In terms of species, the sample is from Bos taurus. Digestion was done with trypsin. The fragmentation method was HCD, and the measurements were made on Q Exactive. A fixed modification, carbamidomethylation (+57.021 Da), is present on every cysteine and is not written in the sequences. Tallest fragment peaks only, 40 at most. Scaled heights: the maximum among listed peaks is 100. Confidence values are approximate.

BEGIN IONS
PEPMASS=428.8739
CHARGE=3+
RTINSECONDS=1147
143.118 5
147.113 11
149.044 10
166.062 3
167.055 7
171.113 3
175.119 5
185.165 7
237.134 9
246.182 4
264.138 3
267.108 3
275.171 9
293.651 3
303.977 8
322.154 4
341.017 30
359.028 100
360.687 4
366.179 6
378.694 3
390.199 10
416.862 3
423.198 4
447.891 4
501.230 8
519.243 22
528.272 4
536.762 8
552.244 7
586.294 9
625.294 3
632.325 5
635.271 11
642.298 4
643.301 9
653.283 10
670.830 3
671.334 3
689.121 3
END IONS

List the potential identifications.
VHEGETIEDGAK (prob. 0.99)

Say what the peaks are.
147.113 = y1 +K; 275.171 = y3 +GA; 390.199 = y4 +D; 519.243 = y5 +E; 632.325 = y6 +I; 237.134 = b2 +VH; 366.179 = b3 +E; 423.198 = b4 +G; 552.244 = b5 +E; 653.283 = b6 +T; 501.230 = y5-18; 635.271 = b6-18; 625.294 = a6